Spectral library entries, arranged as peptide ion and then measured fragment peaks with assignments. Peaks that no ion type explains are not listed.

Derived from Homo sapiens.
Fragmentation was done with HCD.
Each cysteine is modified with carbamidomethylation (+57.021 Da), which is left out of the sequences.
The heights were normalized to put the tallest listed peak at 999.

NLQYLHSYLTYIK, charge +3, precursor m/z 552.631
129.102=181 (y(1)-H2O)
130.086=174 (y(1)-NH3)
136.076=332 (Imm-Y)
147.113=291 (y(1))
200.139=999 (a(2))
228.135=150 (b(2))
260.197=177 (y(2))
292.130=105 (int(QY))
339.167=134 (b(3)-NH3)
512.776=329 (y(8)²⁺)
637.385=140 (y(5))
705.874=194 (y(11)-H2O²⁺)
706.367=430 (y(11)-NH3²⁺)
800.459=104 (y(6))
887.481=254 (y(7))
1024.545=242 (y(8))
Confidence: 99%

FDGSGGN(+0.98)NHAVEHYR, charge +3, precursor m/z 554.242
120.081=999 (Imm-F)
136.076=254 (Imm-Y)
175.119=244 (y(1))
235.107=329 (a(2))
263.101=191 (b(2))
338.184=80 (y(2))
456.230=82 (y(7)²⁺)
475.244=82 (y(3))
513.250=238 (y(8)²⁺)
604.284=184 (y(4))
627.785=282 (y(11)²⁺)
671.301=91 (y(12)²⁺)
691.300=168 (y(13)-NH3²⁺)
699.811=383 (y(13)²⁺)
703.351=256 (y(5))
748.815=94 (y(14)-NH3²⁺)
757.325=299 (y(14)²⁺)
774.390=203 (y(6))
Confidence: 90%
Next best: FDGSGGNN(+0.98)HAVEHYR (10%)

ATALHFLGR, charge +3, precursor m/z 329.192
110.072=662 (Imm-H)
120.081=90 (Imm-F)
145.097=417 (a(2))
155.082=75 (b(2)-H2O)
158.093=33 (y(1)-NH3)
173.092=262 (b(2))
175.119=93 (y(1))
215.114=34 (y(2)-NH3)
223.156=55 (int(LH-CO))
232.141=103 (y(2))
251.151=123 (int(LH))
257.140=56 (int(HF-CO))
285.135=85 (int(HF))
315.180=999 (y(5)²⁺)
322.188=120 (int(ALH))
345.225=277 (y(3))
371.722=196 (y(6)²⁺)
398.219=31 (int(LHF))
407.240=164 (y(7)²⁺)
423.236=37 (int(TALH))
457.765=149 (y(8)²⁺)
492.294=826 (y(4))
629.353=488 (y(5))
742.438=104 (y(6))
Confidence: 99%

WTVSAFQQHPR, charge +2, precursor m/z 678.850
110.072=548 (Imm-H)
120.082=797 (Imm-F)
159.092=131 (Imm-W)
175.120=443 (y(1))
255.146=181 (y(2)-NH3)
272.173=999 (y(2))
409.232=354 (y(3))
537.292=450 (y(4))
812.420=490 (y(6))
883.459=140 (y(7))
970.481=576 (y(8))
Confidence: 99%